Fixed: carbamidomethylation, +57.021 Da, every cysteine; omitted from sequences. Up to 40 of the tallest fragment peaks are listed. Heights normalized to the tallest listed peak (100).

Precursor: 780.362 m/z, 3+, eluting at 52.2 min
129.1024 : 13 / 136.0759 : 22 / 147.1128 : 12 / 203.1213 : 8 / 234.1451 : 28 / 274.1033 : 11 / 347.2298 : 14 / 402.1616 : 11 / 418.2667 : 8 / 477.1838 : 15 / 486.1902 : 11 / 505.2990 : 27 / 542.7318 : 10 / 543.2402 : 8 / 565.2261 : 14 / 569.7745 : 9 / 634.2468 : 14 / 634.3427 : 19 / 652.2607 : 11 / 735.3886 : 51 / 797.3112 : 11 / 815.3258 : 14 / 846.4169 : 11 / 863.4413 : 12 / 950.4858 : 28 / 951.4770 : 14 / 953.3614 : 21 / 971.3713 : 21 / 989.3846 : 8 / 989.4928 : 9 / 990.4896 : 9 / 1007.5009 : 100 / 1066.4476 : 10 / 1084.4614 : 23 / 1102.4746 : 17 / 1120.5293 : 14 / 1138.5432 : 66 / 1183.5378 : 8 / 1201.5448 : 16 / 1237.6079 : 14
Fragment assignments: [(129.1024, "y(1)-H2O"), (136.0759, "imm. Y"), (147.1128, "y(1)"), (234.1451, "y(2)"), (274.1033, "b(3)"), (347.2298, "y(3)"), (402.1616, "b(4)"), (418.2667, "y(4)"), (505.2990, "y(5)"), (565.2261, "b(5)"), (569.7745, "y(11)²⁺"), (634.2468, "b(6)-H2O"), (634.3427, "y(6)"), (652.2607, "b(6)"), (735.3886, "y(7)"), (797.3112, "b(7)-H2O"), (815.3258, "b(7)"), (846.4169, "y(8)-NH3"), (863.4413, "y(8)"), (950.4858, "y(9)"), (971.3713, "b(9)-H2O"), (989.3846, "b(9)"), (989.4928, "y(10)-H2O"), (990.4896, "y(10)-H2O isotope"), (1007.5009, "y(10)"), (1084.4614, "b(10)-H2O"), (1102.4746, "b(10)"), (1120.5293, "y(11)-H2O"), (1138.5432, "y(11)"), (1183.5378, "b(11)-H2O"), (1201.5448, "b(11)"), (1237.6079, "y(12)")]
Suggested sequence: TGDQYSYSSLVMGSQTESALSK [0.99]
PTMs: none
Elemental formula: C98H155N25O39S
Monoisotopic mass: 2338.0635 Da
Cleavages seen: 18 of 21
Protein match: Ligand-dependent corepressor (LCOR, Q96JN0)
Location: 269-290
Organism: Homo sapiens
Precursor neutral mass: 2338.064 Da
Residues the ladder does not order: T1-D3

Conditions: The sample material stems from Homo sapiens. For digestion, trypsin was used. Fragmentation mode: HCD.